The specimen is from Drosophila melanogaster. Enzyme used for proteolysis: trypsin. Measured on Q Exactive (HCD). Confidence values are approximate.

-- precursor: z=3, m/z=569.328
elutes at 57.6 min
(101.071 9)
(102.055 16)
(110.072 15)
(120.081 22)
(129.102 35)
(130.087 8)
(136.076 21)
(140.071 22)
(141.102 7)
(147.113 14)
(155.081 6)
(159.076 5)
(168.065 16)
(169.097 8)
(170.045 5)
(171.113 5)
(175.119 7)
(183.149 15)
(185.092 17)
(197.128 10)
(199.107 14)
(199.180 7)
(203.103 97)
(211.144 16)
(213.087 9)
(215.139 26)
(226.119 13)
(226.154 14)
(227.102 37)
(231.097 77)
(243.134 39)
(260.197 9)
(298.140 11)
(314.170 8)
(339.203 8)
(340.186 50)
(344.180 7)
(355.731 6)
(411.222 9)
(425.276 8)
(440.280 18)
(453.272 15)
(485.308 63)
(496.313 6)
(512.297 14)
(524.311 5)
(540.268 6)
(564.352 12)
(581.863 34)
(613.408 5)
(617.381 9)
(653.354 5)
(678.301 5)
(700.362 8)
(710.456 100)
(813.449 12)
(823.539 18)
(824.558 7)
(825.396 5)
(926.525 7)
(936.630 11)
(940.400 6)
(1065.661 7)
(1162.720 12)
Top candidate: TELEAPELIPKPQLK
Probability: 0.99
PTMs: none
Calculated monoisotopic mass: 1704.9662 Da
Explained intensity: 76%
Protein's organism: Drosophila melanogaster
Fragment annotation: 101.071 [immonium Q], 102.055 [immonium E], 129.102 [y1-H2O], 130.087 [y1-NH3], 141.102 [internal AP-CO], 147.113 [y1], 169.097 [internal AP], 183.149 [internal IP-CO], 199.107 [internal PE-CO], 203.103 [a2], 211.144 [internal IP], 213.087 [b2-H2O], 215.139 [internal EL-CO], 226.119 [internal PQ], 226.154 [internal PK], 227.102 [internal PE], 231.097 [b2], 243.134 [internal EL], 260.197 [y2], 298.140 [internal EAP], 314.170 [internal LEA], 339.203 [internal PQL], 340.186 [internal PEL], 344.180 [b3], 355.731 [y6++], 411.222 [internal LEAP], 453.272 [internal PELI], 485.308 [y4], 564.352 [internal PKPQL], 581.863 [y10++], 613.408 [y5], 617.381 [y11++], 710.456 [y6], 823.539 [y7], 936.630 [y8], 1065.661 [y9], 1162.720 [y10]